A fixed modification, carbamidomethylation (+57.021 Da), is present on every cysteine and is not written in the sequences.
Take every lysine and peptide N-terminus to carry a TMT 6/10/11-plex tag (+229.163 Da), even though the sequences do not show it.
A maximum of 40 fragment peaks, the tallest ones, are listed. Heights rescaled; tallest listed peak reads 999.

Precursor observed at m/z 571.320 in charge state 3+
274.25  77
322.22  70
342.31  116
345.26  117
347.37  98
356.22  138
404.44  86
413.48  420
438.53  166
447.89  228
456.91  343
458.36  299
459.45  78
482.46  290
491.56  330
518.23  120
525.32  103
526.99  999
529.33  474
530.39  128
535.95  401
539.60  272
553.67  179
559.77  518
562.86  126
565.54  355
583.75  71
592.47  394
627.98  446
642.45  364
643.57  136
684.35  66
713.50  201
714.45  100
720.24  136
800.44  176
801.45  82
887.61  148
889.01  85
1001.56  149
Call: AHSWNSSALAIAVR - 99%
PTMs: only the fixed ones
Monoisotopic mass: 1710.9368 Da
Matched intensity: 70%
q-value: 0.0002
Source protein: NADPH-dependent oxidoreductase (PAPYR_896, A0ABQ8UXJ1)
Location: 13-26
Taxon: Paratrimastix pyriformis
Precursor neutral mass: 1710.938 Da
Stretches of unproven order: A1-S3, V13-R14
Annotated peaks: 274.25 = y2 | 345.26 = y3 | 356.22 = b4++ | 413.48 = b5++ | 456.91 = b6++ | 458.36 = y4 | 459.45 = y4 M+1 | 525.32 = b3 | 526.99 = b8-H2O++ | 529.33 = y5 | 530.39 = y5 M+1 | 535.95 = b8++ | 565.54 = parent-H2O+++ | 592.47 = b9++ | 627.98 = b10++ | 642.45 = y6 | 643.57 = y6 M+1 | 684.35 = b11++ | 713.50 = y7 | 714.45 = y7 M+1 | 720.24 = b12++ | 800.44 = y8 | 801.45 = y8 M+1 | 887.61 = y9 | 1001.56 = y10

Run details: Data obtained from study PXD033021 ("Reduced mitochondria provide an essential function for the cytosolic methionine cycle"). The analysed material came from Paratrimastix pyriformis. Conditions of this sample: material: cells; tmt channels: differential centrifugation subcellular fractions (LOPIT). The peptides come from proteins digested with trypsin. The instrument in this experiment was Orbitrap Fusion; ions were fragmented by CID. Low-resolution MS/MS; allow 0.5 m/z on fragment masses.